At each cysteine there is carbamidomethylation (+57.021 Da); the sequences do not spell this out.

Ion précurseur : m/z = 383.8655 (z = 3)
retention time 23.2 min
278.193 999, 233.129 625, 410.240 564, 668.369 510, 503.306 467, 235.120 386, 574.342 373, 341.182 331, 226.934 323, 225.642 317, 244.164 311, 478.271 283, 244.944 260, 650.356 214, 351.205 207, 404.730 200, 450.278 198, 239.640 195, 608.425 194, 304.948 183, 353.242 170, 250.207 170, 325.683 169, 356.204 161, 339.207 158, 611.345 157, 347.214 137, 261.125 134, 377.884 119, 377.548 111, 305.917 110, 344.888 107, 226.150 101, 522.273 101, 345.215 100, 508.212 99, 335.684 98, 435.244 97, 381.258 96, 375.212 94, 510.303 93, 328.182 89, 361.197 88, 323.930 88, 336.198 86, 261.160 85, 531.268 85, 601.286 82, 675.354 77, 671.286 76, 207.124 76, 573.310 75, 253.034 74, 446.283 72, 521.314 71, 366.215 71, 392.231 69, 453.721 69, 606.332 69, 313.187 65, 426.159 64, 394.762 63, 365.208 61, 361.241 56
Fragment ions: 478.27 = y4, 239.64 = y4^2+, 606.33 = y6, 601.29 = b6, 351.21 = y7-H2O^2+, 531.27 = y10-NH3^2+
Best candidate: ACQALGAMLSK
Estimated probability: 85%
Calculated mass: 1148.5682 Da | Precursor mass error: +5.6 ppm | Bonds covered: 3 of 10 | Source protein: Negative elongation factor C/D (NELFCD, Q8IXH7) | Protein positions: 292-302 | Protein's organism: Homo sapiens

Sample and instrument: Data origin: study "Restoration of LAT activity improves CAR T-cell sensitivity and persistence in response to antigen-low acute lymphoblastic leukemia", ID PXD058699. The sample originates from Homo sapiens. Experimental condition: strain: Jurkat (CD22BBz CAR clone) co-incubated with NALM6; material: cells; time: 15 min co-incubation; extract: phosphopeptides (TiO2 and Fe-NTA enrichment); fraction: high pH fraction 11. Proteolysis: trypsin. Fragmentation: HCD; instrument: Q Exactive HF-X.